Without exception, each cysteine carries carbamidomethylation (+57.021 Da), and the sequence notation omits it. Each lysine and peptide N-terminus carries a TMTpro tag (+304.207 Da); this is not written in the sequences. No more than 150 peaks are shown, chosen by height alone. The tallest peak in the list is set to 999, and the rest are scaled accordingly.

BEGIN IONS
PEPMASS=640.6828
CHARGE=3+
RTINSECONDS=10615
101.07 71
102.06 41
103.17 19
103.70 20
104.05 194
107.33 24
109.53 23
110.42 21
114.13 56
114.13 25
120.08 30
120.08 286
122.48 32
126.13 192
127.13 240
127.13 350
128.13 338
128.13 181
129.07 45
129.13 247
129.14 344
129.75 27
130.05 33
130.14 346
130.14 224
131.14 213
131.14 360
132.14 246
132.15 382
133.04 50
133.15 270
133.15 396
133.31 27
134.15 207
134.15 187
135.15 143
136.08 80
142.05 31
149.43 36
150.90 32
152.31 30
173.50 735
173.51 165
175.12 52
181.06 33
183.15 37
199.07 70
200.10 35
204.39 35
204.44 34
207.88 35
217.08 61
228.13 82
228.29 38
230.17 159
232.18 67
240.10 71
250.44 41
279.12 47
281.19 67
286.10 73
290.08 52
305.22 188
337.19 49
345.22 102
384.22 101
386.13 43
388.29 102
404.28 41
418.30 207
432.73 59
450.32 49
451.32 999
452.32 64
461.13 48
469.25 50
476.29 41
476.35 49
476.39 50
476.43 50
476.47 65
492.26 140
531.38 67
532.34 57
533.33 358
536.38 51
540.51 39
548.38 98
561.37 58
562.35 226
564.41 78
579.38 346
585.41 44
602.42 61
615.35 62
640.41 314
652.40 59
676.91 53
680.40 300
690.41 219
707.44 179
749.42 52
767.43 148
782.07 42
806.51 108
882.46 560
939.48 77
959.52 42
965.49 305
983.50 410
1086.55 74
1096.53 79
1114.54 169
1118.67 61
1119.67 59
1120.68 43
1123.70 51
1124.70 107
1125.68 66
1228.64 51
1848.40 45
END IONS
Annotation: 451.32 y1+, 579.38 y2+, 707.44 y3+, 806.51 y4+, 418.30 b1+, 533.33 b2+, 680.40 b3+, 767.43 b4+, 882.46 b5+, 983.50 b6+, 1114.54 b7+, 561.37 y2-H2O+, 562.35 y2-NH3+, 690.41 y3-NH3+, 749.42 b4-H2O+, 965.49 b6-H2O+, 1096.53 b7-H2O+, 652.40 a3+, 1086.55 a7+, 199.07 internal DT-H2O, 217.08 internal DT, 228.13 internal VQ, 101.07 imm Q, 104.05 imm M, 120.08 imm F, 305.22 tag ion, 126.13 reporter ion, 127.13 reporter ion, 127.13 reporter ion, 128.13 reporter ion, 128.13 reporter ion, 129.13 reporter ion, 129.14 reporter ion, 130.14 reporter ion, 130.14 reporter ion, 131.14 reporter ion, 131.14 reporter ion, 132.14 reporter ion, 132.15 reporter ion, 133.15 reporter ion, 133.15 reporter ion, 134.15 reporter ion, 134.15 reporter ion, 135.15 reporter ion, 452.32 y1+ isotope
Possible peptides:
#1 LDFSDTMVQQK [confident, 99%]
Modified residues: only the fixed ones
Chemical formula: C72[13C]14H140N16[15N]4O26S
Cleavages seen: 10 of 10
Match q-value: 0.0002
Protein match: Serine/threonine-protein kinase N2 (Pkn2, Q8BWW9)
Location: 34-44
Species: Mus musculus
Neutral mass: 1919.027 Da
Order taken from the database: none

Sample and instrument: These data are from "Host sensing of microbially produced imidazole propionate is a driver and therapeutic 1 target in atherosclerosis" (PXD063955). Sample source (organism): Mus musculus. The peptides come from proteins digested with trypsin. Instrument: Orbitrap Fusion, HCD.